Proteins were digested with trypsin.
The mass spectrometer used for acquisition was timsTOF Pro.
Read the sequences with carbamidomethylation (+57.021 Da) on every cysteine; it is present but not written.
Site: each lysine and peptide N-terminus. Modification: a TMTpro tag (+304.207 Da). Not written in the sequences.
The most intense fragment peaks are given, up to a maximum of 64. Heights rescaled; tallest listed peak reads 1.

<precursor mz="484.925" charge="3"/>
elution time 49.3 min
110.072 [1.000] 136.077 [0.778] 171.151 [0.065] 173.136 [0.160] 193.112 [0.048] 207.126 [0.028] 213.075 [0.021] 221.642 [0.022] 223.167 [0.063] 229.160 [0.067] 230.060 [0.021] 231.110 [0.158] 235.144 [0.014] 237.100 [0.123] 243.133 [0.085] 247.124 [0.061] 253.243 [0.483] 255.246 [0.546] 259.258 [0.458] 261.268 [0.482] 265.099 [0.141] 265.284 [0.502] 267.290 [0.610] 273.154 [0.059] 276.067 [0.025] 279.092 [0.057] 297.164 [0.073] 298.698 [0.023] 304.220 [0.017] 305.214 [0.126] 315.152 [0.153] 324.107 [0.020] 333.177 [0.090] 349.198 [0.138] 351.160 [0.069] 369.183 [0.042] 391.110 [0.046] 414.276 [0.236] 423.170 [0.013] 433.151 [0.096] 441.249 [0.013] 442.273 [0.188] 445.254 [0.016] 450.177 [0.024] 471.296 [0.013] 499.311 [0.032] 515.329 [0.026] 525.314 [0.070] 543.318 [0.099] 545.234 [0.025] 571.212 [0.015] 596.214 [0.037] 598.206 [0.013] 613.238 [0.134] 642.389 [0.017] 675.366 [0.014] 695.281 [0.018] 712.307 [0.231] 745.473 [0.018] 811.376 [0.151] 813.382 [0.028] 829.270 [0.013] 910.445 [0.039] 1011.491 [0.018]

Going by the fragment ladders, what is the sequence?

For the precursor at m/z 484.925 in charge state 3+, the neutral mass is 1451.753 Da.

y series, reading in from the C-terminus, initial value water plus a proton (19.018):
y? 450.177: +431.159 = an unassigned stretch
y? 613.238: +163.061 = Y
y? 712.307: +99.069 = V
y? 811.376: +99.069 = V
y? 910.445: +99.069 = V
y? 1011.491: +101.046 = T
Last y ion to whole peptide (MH+): 441.27 = H with the terminal +304.21

b ions read from the N-terminal end; the starting point is a proton (1.007):
b1 442.273: +441.266 = H with the terminal +304.21
b2 543.318: +101.045 = T
b3 642.389: +99.071 = V

Sequence with mass gaps: HTVVVY{431.159}.

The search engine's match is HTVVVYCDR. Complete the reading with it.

The gap of 431.159 is C[Carbamidomethyl]DR, calculated 431.159.
Total: 1451.752 Da calculated, 1451.753 Da from the precursor.

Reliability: confident, 99%
Peak identities:
imm. H: 110.07
imm. Y: 136.08
b1^2: 221.64
cleaved tag: 305.21
a1: 414.28
internal-VYC: 423.17
y3-NH3: 433.15
b1: 442.27
y3: 450.18
a2: 515.33
b2-H2O: 525.31
b2: 543.32
y4-NH3: 596.21
y4: 613.24
b3: 642.39
y5-NH3: 695.28
y5: 712.31
y6: 811.38
y7: 910.45
y8: 1011.49